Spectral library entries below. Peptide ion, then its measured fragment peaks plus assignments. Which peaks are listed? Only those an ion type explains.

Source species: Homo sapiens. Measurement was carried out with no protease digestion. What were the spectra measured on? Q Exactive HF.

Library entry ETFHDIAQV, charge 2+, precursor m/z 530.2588
84.045: 495 imm E-H2O
86.097: 341 imm L/I
101.071: 678 imm Q
102.056: 132 a1
110.072: 123 imm H
118.086: 489 y1
200.103: 181 int(AQ)
228.134: 358 y2-H2O
229.118: 564 y2-NH3
246.145: 65 y2
300.156: 71 y3-NH3
306.624: 51 b5-H2O 2+
400.163: 52 int(FHD)
497.213: 86 b4-H2O
515.223: 57 b4
612.241: 999 b5-H2O
630.249: 730 b5
715.340: 125 a6
725.326: 932 b6-H2O
743.334: 695 b6
796.363: 433 b7-H2O
814.371: 975 b7
942.427: 81 b8
Confidence in the match: secure, 99%